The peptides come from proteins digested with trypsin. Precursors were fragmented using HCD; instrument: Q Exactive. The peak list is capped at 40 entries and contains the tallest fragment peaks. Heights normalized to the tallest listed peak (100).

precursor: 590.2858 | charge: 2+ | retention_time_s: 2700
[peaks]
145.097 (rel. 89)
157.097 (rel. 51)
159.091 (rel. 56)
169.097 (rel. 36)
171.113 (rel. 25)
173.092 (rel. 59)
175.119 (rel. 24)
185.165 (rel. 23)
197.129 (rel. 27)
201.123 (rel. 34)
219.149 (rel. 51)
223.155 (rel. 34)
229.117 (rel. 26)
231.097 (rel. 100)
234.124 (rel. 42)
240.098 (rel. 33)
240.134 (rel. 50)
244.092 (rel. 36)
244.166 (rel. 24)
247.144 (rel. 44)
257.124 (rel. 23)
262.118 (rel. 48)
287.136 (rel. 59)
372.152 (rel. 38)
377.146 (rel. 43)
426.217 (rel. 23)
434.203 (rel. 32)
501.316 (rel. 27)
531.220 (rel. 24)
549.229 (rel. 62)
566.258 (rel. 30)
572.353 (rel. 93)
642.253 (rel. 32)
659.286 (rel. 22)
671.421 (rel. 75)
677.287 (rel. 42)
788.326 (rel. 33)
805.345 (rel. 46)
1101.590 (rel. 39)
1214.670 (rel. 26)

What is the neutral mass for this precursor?
1178.557 Da. Working: subtract the proton mass 1.00728 from the m/z, then multiply by 2.

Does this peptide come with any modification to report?
No, none.

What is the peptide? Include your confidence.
{"TANFDQQLGVS": 0.99}

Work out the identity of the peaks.
173.092 = b2+; 287.136 = b3+; 434.203 = b4+; 549.229 = b5+; 677.287 = b6+; 805.345 = b7+; 531.220 = b5-H2O+; 659.286 = b6-H2O+; 788.326 = b7-NH3+; 145.097 = a2+; 372.152 = DQQ internal; 377.146 = NFD internal

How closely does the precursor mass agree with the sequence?
Compared with the calculated m/z (590.2857), the error amounts to +0.2 ppm.

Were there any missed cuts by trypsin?
The peptide contains none.